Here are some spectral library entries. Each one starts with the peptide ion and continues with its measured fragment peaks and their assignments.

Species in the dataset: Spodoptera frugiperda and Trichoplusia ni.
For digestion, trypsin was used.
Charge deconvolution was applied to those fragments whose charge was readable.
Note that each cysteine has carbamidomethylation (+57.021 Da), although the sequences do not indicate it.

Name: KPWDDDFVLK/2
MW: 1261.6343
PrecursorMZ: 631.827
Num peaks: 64
110.072 45
115.087 27
120.081 62 imm F
125.071 8
129.103 69 y1-18
130.087 38 y1-17
133.043 9
136.076 25
143.082 57
147.113 50 y1
155.082 15
157.134 20
169.097 25
175.119 40
179.049 21
183.149 8
185.092 11
185.129 30
199.181 54
204.135 16
211.144 12
214.119 85
226.119 21
226.154 11 b2
227.176 37
256.142 9
256.167 20
260.197 26 y2
282.181 14
284.134 18
298.212 8
299.208 21
327.165 7
327.202 23
356.134 10
369.249 8
375.199 16
395.264 8
399.166 10
474.265 15
514.195 9
611.326 37
629.221 15
638.279 8
741.414 12
748.389 39
757.313 12 b6
775.334 18
776.292 11
838.470 17
851.417 11 y7
885.444 32
904.384 19 b7
922.404 22
1003.452 10 b8
1034.492 10
1036.532 9
1037.496 13 y8
1110.556 100
1134.547 16 y9
1211.609 11
1383.691 11
1454.726 15
1567.803 7
Confidence in the match: very strong

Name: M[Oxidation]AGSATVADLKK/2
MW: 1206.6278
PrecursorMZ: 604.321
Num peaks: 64
110.072 8
127.087 28
129.102 100 y1-18
130.032 4
130.086 13 y1-17
136.062 4
136.076 4
147.113 21 y1
155.082 15 b2-64
159.113 37
174.058 4
175.119 9
184.072 4
185.129 6
186.124 15
187.108 38
191.085 84 a2
198.087 5 int(AGS-18)
201.123 6
212.103 8 b3-64
216.098 4 int(AGS)
219.080 57 b2
226.082 5
242.186 12
254.147 7
272.163 5 int(ATV)
273.156 9
275.208 19 y2
276.101 9 b3
286.139 7 int(VAD)
299.136 5 b4-64
300.191 25
341.181 4
345.121 6 b4-18
352.198 4
363.133 4 b4
369.223 10
371.230 8
387.186 6 int(TVAD)
388.292 21 y3
407.229 4
466.277 14
503.317 10 y4
546.306 7
563.330 95
563.335 7
563.810 5
574.356 18 y5
673.423 12 y6
683.297 5
691.426 5
748.447 16
774.472 21 y7
835.479 30
845.509 15 y8
906.515 30
932.541 12 y9
971.555 6 y10-18
989.563 32 y10
1019.601 20
1060.601 10 y11
1070.585 17
1108.603 4
1208.663 4
Confidence in the match: very strong

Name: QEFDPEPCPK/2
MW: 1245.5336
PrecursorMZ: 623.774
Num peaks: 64
110.072 19
112.051 4
115.087 8
120.081 85 imm F
129.066 8
129.102 31 y1-18
130.086 10 y1-17
133.043 8 imm C(cam)
136.062 8
136.076 18
147.113 19 y1
167.081 7
173.093 4
175.119 14
185.092 4 int(DP-28)
195.076 15
197.128 3
199.108 12 int(PE-28)
201.123 4
204.081 5
204.135 4
212.103 22
213.087 12 int(DP)
215.139 6
217.098 5
226.155 13 y2-18
227.103 17 int(PE)
230.096 9
230.114 17 a2
232.075 5
235.118 4
240.098 24 b2-18
241.081 12 b2-17
244.166 56 y2
258.088 38
263.102 20 int(FD)
288.134 4
301.130 4
345.157 4
387.170 7 b3-18
388.148 5 b3-17
404.198 9 y3
409.232 3
420.179 13
438.188 3
457.171 4
484.184 13 int(PEPC)
501.250 100 y4
502.191 37 b4-18
527.227 3
586.329 5
612.282 10 y5-18
614.766 3 prec-18^2+
630.290 6 y5
700.414 4
727.338 15
727.347 78 y6
741.378 4
842.371 9 y7
901.407 5
988.550 6
989.411 4
1015.532 5
1184.550 4
Confidence in the match: very strong